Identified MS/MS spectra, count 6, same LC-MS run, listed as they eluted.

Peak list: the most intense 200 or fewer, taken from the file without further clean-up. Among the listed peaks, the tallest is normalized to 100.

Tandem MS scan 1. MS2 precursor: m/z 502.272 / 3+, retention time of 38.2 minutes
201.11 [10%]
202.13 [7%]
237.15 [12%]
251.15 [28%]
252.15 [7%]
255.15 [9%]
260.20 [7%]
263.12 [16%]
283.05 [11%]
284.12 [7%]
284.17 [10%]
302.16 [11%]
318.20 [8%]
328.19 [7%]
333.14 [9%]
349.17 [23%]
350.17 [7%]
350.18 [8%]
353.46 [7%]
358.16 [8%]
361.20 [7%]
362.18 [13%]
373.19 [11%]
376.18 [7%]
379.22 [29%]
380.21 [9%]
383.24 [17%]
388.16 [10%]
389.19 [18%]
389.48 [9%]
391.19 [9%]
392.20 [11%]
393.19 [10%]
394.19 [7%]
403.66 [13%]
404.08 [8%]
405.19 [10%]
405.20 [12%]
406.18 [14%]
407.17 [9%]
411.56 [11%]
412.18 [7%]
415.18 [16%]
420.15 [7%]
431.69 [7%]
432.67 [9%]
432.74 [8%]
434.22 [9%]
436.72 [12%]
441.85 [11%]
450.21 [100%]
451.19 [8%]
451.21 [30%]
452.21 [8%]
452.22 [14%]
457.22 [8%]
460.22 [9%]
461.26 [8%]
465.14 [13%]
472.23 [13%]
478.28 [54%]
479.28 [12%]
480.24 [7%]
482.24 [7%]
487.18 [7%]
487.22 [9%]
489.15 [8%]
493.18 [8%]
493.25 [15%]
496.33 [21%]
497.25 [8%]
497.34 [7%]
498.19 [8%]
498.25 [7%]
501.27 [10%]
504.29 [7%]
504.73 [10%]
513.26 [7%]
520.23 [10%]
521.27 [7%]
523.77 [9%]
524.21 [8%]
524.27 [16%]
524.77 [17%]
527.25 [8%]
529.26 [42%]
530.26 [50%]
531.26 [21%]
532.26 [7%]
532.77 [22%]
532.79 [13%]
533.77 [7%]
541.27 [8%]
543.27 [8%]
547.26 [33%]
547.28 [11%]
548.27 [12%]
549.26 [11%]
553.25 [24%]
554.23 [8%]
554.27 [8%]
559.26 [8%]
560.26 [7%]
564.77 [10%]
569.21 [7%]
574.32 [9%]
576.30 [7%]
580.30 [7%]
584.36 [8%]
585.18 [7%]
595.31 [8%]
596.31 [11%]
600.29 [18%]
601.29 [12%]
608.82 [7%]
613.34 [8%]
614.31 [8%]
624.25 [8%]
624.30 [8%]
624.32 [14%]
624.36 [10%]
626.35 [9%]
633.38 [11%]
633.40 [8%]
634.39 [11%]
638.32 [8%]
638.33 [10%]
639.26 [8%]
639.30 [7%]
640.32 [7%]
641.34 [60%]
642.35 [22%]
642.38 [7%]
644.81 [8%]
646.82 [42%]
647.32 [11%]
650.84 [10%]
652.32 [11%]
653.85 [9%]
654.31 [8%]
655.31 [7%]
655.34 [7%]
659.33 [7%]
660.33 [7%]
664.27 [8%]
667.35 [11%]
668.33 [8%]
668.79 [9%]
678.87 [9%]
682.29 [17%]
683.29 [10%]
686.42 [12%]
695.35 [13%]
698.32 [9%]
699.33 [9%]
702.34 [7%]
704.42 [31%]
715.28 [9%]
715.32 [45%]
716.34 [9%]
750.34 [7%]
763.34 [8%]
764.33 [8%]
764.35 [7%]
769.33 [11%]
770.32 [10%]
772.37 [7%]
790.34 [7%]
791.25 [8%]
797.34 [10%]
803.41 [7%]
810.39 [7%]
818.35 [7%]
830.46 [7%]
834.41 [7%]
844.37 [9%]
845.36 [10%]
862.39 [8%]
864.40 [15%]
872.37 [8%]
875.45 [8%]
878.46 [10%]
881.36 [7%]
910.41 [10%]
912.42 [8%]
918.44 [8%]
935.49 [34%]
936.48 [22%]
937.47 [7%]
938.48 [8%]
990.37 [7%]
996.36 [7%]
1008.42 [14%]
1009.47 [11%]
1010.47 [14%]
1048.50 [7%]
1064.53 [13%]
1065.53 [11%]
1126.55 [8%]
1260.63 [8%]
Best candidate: VIDIEGC[Propionamide]AHIVHK
Match confidence: confident
Peak assignments:
| m/z | ion |
|---|---|
| 646.82 | y(11)^2 |
| 935.49 | y(8) |
| 704.42 | y(6) |
| 532.77 | y(9)^2 |
| 496.33 | y(4) |
| 383.24 | y(3) |
| 1010.47 | b(9)+i |
| 1064.53 | y(9) |
| 1009.47 | b(9) |
| 647.32 | y(11)^2+i |
| 633.38 | y(5) |
| 1065.53 | y(9)+i |
| 284.17 | y(2) |
| 878.46 | y(7) |
| 523.77 | y(9)-18^2 |
| 638.32 | y(11)-17^2 |
| 918.44 | y(8)-17 |
| 328.19 | b(3) |
| 580.30 | y(10)-18^2 |

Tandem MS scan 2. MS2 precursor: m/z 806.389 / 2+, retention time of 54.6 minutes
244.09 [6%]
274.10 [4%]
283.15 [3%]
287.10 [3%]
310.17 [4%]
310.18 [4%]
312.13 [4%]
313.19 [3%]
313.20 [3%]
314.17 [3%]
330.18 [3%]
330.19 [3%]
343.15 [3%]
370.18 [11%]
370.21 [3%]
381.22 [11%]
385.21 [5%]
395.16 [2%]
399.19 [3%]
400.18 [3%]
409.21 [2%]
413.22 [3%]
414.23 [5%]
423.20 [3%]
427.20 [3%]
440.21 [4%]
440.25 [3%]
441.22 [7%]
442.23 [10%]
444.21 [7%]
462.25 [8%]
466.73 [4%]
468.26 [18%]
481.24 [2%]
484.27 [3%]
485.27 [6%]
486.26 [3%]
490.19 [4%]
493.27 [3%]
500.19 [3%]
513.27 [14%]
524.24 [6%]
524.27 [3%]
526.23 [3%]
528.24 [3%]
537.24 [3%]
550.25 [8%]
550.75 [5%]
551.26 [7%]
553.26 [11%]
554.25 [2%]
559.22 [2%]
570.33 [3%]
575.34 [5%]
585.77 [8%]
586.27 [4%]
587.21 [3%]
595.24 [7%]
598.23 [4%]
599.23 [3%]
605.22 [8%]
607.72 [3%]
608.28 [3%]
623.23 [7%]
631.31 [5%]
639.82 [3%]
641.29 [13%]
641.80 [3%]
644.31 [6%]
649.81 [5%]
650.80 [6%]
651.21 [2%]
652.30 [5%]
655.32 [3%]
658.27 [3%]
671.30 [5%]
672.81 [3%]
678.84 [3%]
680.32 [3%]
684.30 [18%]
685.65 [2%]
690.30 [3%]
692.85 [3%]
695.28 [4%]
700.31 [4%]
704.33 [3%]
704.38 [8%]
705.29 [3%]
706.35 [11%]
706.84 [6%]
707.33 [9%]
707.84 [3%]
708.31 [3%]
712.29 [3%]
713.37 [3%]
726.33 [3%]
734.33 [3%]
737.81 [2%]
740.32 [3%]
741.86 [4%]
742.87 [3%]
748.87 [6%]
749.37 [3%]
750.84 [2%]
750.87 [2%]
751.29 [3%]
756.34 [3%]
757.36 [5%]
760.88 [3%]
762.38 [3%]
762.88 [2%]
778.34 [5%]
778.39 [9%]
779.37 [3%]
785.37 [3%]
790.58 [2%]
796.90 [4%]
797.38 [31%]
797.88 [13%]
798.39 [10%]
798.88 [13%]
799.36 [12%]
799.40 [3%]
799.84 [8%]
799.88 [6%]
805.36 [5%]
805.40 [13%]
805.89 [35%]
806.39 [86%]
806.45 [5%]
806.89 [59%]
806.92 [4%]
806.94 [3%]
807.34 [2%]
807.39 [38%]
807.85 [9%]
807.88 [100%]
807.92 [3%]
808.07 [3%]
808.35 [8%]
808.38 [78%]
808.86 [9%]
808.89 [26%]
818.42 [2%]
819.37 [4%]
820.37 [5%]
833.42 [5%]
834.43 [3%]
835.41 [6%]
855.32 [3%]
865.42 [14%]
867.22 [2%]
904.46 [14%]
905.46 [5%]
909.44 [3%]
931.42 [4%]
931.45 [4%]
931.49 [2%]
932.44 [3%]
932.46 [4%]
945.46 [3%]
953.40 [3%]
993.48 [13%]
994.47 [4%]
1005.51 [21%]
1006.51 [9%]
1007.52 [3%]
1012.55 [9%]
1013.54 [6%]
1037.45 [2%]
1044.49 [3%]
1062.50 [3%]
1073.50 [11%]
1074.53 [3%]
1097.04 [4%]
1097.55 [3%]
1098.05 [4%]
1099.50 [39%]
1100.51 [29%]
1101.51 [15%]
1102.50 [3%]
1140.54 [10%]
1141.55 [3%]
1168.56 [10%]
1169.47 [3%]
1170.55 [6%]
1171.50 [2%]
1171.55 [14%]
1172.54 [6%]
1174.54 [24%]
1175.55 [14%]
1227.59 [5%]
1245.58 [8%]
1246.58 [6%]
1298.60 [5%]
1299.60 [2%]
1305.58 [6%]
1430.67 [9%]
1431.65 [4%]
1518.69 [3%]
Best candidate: LGSGEYTAEELC[Propionamide]IR
Match confidence: confident
Peak assignments:
| m/z | ion |
|---|---|
| 806.39 | precursor^2 |
| 806.89 | precursor^2+i |
| 797.38 | precursor-18^2 |
| 1005.51 | y(8) |
| 904.46 | y(7) |
| 797.88 | precursor-18^2+i |
| 1168.56 | y(9) |
| 1006.51 | y(8)+i |
| 462.25 | y(3) |
| 704.38 | y(5) |
| 444.21 | b(5) |
| 833.42 | y(6) |
| 575.34 | y(4) |
| 905.46 | y(7)+i |
| 1007.52 | y(8)+2i |
| 834.43 | y(6)+i |
| 1037.45 | b(10) |

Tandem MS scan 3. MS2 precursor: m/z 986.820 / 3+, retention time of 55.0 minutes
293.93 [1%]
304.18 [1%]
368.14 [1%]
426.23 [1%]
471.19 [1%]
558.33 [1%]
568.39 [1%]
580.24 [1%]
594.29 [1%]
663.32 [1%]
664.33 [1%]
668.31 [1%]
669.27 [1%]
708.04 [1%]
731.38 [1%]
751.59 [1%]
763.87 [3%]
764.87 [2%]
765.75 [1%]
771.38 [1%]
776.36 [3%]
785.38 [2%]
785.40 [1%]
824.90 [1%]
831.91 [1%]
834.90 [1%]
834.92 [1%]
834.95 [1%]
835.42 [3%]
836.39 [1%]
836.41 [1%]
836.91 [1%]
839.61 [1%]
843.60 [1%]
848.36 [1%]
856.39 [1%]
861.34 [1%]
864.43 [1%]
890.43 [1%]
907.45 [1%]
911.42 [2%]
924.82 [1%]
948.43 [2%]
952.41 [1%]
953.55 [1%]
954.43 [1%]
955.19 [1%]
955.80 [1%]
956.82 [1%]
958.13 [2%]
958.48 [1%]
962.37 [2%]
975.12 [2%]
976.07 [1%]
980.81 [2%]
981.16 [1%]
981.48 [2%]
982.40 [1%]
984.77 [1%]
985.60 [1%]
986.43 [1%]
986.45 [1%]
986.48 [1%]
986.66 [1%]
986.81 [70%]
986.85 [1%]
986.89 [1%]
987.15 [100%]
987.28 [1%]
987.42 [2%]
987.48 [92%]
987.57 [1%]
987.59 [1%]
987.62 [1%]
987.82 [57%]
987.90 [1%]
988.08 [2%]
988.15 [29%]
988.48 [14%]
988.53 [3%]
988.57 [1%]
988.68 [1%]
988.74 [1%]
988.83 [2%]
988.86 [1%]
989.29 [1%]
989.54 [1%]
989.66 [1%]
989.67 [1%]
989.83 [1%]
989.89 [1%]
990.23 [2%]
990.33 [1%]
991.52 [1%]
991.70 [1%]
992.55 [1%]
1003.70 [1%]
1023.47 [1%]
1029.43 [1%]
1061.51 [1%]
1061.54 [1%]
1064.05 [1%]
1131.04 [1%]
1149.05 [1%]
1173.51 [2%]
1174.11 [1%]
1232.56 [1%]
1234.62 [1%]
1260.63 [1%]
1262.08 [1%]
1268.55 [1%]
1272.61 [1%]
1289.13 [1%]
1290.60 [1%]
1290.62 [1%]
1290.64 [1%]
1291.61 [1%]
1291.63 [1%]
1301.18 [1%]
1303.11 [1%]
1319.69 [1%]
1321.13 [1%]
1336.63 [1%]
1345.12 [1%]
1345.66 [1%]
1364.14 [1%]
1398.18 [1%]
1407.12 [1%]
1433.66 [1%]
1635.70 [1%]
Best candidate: RFPEAPSC[Propionamide]SVSISHVGPIADSSPASSSSK
Match confidence: probable
Peak assignments:
| m/z | ion |
|---|---|
| 987.15 | precursor^3+i |
| 987.48 | precursor^3+2i |
| 986.81 | precursor^3 |
| 776.36 | b(14)-18^2 |
| 763.87 | y(16)^2 |
| 980.81 | precursor-18^3 |
| 785.38 | b(14)^2 |
| 1290.62 | y(14) |
| 663.32 | y(7) |
| 1398.18 | b(28)-17^2 |
| 1029.43 | b(9)-17 |
| 834.90 | b(15)^2 |
| 1272.61 | y(14)-18 |
| 907.45 | y(19)^2 |
| 981.16 | precursor-17^3 |
| 1061.54 | b(20)^2 |
| 664.33 | y(7)+i |
| 304.18 | b(2) |
| 1291.63 | y(14)+i |
| 952.41 | y(10) |
| 1345.66 | b(12) |
| 785.40 | b(7) |
| 1232.56 | b(11) |
| 1131.04 | y(23)^2 |
| 1023.47 | y(11) |

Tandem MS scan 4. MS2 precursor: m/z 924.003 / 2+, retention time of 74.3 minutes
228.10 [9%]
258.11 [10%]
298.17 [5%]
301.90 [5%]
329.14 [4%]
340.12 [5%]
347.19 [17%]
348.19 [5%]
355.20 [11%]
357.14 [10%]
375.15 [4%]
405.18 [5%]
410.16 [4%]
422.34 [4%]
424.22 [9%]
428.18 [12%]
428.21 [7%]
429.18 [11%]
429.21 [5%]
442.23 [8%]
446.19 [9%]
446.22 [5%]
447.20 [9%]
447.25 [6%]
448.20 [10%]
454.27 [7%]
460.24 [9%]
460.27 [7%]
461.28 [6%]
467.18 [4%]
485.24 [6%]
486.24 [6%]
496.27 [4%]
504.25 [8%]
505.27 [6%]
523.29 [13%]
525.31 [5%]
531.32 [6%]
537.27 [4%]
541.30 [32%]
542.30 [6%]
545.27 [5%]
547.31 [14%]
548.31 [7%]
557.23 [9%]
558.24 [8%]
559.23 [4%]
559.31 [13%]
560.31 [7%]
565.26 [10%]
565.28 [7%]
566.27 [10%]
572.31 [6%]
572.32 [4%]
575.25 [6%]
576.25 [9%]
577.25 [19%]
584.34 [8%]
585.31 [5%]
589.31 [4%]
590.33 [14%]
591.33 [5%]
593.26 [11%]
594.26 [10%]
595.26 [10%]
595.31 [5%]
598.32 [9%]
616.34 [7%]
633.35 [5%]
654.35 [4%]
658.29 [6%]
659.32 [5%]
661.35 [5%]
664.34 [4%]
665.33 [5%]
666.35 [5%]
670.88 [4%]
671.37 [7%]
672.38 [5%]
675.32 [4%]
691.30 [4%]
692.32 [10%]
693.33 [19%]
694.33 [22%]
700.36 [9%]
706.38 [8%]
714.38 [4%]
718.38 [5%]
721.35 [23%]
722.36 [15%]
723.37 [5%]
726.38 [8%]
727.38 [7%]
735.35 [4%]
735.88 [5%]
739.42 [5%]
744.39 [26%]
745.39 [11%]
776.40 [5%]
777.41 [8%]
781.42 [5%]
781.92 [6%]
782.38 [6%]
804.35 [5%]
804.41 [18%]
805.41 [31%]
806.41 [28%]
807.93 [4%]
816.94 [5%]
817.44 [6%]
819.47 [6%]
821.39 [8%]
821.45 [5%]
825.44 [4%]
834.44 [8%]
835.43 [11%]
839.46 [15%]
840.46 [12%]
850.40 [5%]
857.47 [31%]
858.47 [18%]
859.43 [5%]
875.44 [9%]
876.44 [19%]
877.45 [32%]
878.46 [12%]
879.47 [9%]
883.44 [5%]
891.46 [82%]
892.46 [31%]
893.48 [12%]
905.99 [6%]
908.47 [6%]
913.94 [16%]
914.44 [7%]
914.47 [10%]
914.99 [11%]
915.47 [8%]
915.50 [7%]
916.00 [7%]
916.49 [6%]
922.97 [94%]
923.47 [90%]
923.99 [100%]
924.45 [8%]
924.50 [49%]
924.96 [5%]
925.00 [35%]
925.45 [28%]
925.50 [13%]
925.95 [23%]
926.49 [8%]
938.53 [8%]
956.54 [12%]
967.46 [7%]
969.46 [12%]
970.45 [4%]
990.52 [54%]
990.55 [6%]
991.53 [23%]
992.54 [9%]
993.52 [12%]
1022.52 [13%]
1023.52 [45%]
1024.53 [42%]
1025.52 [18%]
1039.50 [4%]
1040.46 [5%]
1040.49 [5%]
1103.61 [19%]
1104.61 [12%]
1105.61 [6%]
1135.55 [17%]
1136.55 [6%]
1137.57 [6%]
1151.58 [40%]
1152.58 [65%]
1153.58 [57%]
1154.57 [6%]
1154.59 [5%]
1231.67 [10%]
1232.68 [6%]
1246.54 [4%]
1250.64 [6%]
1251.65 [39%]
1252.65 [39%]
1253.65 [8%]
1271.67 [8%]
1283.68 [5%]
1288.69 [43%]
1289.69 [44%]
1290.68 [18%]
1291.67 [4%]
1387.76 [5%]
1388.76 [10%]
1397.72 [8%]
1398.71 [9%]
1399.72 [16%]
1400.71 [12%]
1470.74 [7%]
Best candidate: LTASSVGQIVGLC[Propionamide]SAEIK
Match confidence: confident
Peak assignments:
| m/z | ion |
|---|---|
| 891.46 | y(8) |
| 990.52 | y(9) |
| 1289.69 | y(12)+i |
| 1288.69 | y(12) |
| 541.30 | b(6)-18 |
| 892.46 | y(8)+i |
| 857.47 | b(9) |
| 744.39 | b(8) |
| 721.35 | y(6) |
| 991.53 | y(9)+i |
| 1103.61 | y(10) |
| 858.47 | b(9)+i |
| 1290.68 | y(12)+2i |
| 839.46 | b(9)-18 |
| 722.36 | y(6)+i |
| 547.31 | y(5) |
| 559.31 | b(6) |
| 1104.61 | y(10)+i |
| 956.54 | b(10) |
| 840.46 | b(9)-18+i |
| 914.99 | precursor-18^2 |
| 745.39 | b(8)+i |
| 355.20 | b(4)-18 |
| 1231.67 | y(11) |
| 460.24 | b(5) |
| 598.32 | b(7)-18 |
| 992.54 | y(9)+2i |
| 834.44 | y(7) |
| 938.53 | b(10)-18 |
| 442.23 | b(5)-18 |
| 726.38 | b(8)-18 |
| 1271.67 | y(12)-17 |
| 560.31 | b(6)+i |
| 616.34 | y(11)^2 |
| 460.27 | y(4) |
| 548.31 | y(5)+i |
| 727.38 | b(8)-18+i |
| 531.32 | a(6) |
| 817.44 | y(16)^2+i |
| 781.92 | y(15)^2+i |
| 542.30 | b(6)-18+i |
| 1105.61 | y(10)+2i |
| 1232.68 | y(11)+i |
| 816.94 | y(16)^2 |
| 781.42 | y(15)^2 |
| 1387.76 | y(13) |
| 1283.68 | b(13)-17 |
| 807.93 | y(16)-18^2 |

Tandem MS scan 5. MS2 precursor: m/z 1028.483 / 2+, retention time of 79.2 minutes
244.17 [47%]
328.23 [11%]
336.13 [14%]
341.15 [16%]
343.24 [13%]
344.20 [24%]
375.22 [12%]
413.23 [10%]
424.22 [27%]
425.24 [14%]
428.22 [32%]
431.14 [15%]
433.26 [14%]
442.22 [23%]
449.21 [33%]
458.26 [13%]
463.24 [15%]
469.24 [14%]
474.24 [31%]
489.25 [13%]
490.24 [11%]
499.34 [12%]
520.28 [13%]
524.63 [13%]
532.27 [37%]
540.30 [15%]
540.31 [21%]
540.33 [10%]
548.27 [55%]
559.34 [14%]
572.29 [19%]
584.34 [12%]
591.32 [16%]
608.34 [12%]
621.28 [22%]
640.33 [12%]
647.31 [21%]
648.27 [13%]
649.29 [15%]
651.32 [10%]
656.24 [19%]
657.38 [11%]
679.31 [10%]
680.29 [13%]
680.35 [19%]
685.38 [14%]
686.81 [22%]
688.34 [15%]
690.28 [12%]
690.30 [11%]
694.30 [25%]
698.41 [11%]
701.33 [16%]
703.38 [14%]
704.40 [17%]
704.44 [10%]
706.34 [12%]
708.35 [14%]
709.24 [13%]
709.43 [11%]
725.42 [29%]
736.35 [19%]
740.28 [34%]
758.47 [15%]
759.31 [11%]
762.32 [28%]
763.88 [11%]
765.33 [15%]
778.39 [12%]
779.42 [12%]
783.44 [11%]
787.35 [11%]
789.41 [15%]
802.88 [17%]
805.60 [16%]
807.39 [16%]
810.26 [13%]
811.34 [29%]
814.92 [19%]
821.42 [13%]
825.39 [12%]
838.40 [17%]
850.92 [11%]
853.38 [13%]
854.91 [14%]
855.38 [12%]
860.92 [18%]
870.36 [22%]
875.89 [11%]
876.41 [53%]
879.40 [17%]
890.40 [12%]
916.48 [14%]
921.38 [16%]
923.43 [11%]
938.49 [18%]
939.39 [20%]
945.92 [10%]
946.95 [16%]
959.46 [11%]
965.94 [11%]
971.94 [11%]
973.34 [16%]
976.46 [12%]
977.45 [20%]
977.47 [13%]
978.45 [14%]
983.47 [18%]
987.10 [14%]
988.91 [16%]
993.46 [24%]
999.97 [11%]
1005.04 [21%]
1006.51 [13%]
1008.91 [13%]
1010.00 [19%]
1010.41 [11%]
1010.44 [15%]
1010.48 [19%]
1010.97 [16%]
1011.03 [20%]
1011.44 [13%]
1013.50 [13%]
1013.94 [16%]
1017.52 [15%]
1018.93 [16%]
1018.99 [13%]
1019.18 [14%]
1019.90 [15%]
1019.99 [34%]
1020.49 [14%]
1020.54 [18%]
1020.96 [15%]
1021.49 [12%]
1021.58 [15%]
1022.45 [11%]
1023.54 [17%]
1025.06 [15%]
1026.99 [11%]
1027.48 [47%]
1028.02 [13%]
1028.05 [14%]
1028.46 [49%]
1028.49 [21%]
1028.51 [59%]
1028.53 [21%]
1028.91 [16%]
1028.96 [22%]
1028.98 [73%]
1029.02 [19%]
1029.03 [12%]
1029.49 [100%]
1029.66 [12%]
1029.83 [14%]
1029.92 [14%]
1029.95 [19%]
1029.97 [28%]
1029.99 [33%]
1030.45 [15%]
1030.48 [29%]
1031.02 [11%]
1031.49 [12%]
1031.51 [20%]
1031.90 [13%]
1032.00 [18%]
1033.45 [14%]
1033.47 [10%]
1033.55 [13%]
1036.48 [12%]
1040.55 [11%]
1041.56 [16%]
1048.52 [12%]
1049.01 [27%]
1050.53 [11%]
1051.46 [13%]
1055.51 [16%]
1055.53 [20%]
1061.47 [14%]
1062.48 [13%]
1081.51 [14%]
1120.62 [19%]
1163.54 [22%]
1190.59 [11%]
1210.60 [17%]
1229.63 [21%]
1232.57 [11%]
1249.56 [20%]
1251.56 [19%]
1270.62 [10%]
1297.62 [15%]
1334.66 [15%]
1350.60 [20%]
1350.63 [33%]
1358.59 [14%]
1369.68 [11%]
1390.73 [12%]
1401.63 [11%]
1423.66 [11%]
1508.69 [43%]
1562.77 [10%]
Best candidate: LYDGVSATSTWLDDVEER
Match confidence: probable
Peak assignments:
| m/z | ion |
|---|---|
| 548.27 | b(5) |
| 876.41 | b(9)-18 |
| 1508.69 | y(13) |
| 532.27 | y(4) |
| 1350.63 | y(11) |
| 449.21 | b(4) |
| 762.32 | y(6) |
| 1163.54 | b(11)-18 |
| 647.31 | y(5) |
| 977.45 | b(10)-18 |
| 1249.56 | y(10) |
| 807.39 | b(8) |
| 688.34 | b(7)-18 |
| 1061.47 | y(8) |
| 978.45 | b(10)-18+i |
| 1062.48 | y(8)+i |
| 890.40 | y(16)^2 |
| 706.34 | b(7) |
| 971.94 | y(17)^2 |

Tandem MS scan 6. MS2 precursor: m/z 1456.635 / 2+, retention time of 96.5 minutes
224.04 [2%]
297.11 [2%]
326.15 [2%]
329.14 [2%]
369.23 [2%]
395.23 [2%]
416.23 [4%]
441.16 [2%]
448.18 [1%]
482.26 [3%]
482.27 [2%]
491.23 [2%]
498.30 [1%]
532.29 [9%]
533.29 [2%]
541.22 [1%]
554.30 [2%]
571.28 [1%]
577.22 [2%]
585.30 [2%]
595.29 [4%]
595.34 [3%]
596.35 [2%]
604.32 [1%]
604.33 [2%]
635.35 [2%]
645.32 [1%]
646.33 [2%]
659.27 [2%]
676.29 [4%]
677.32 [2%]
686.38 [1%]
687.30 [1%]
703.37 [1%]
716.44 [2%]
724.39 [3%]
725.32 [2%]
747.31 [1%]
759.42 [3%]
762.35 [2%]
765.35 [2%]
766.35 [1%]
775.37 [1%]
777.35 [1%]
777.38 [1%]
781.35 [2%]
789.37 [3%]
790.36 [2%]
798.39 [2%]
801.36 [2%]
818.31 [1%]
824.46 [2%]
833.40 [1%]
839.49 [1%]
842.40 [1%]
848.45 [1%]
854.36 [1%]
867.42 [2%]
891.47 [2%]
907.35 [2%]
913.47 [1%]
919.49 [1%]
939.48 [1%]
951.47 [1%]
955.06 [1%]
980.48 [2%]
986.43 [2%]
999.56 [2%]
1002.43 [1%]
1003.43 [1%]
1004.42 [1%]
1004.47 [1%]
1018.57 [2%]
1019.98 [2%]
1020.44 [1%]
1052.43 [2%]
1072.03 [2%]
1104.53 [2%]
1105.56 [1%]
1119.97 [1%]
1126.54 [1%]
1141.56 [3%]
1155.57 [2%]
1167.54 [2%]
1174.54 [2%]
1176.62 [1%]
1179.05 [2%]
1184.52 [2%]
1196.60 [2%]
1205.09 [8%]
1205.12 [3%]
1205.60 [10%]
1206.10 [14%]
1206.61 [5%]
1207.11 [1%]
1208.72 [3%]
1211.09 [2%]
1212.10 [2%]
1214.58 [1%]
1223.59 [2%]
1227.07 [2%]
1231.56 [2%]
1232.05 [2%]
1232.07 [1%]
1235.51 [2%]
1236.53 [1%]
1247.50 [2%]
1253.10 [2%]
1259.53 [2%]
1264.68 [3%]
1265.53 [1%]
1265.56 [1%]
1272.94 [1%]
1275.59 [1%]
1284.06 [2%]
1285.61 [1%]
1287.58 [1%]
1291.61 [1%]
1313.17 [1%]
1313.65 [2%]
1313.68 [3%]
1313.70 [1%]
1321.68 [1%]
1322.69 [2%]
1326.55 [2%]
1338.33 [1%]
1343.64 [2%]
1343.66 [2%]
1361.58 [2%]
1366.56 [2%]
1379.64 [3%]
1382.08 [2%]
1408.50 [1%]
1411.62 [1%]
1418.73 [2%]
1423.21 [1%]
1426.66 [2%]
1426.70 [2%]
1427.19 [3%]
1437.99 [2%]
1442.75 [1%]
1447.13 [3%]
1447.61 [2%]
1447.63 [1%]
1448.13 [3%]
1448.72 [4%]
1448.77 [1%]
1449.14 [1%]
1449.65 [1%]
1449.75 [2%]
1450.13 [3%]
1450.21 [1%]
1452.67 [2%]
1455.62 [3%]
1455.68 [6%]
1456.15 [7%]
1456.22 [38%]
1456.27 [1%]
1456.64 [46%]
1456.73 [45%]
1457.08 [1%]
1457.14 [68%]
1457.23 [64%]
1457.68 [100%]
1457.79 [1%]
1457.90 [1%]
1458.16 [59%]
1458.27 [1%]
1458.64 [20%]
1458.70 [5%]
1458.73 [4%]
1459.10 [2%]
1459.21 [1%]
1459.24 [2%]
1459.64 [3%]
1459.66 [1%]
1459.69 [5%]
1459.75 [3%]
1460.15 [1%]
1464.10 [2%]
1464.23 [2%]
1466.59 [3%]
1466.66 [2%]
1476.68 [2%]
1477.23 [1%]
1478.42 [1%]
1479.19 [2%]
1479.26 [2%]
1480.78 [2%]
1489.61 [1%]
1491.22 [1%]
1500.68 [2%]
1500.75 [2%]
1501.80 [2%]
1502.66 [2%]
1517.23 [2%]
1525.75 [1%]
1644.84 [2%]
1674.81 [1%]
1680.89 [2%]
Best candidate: FAENDVIGC[Propionamide]FADFEC[Propionamide]GNDVELSFTK
Match confidence: probable
Peak assignments:
| m/z | ion |
|---|---|
| 1457.14 | precursor^2+i |
| 1456.64 | precursor^2 |
| 676.29 | b(6) |
| 482.26 | y(4) |
| 789.37 | b(7) |
| 724.39 | y(6) |
| 595.34 | y(5) |
| 1447.61 | precursor-18^2 |
| 577.22 | b(5) |
| 659.27 | b(6)-17 |
| 395.23 | y(3) |
| 1167.54 | b(10) |
| 1002.43 | b(9)-18 |
| 1020.44 | b(9) |
| 1265.56 | y(11)-18 |
| 1003.43 | b(9)-18+i |

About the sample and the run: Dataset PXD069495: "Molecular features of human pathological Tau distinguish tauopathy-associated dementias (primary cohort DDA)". The specimen is from Homo sapiens. The sample: material: cerebral cortex; clinical group: chronic traumatic encephalopathy; extract: sarkosyl-insoluble fraction. The digest was prepared with trypsin. These spectra were measured on timsTOF Pro.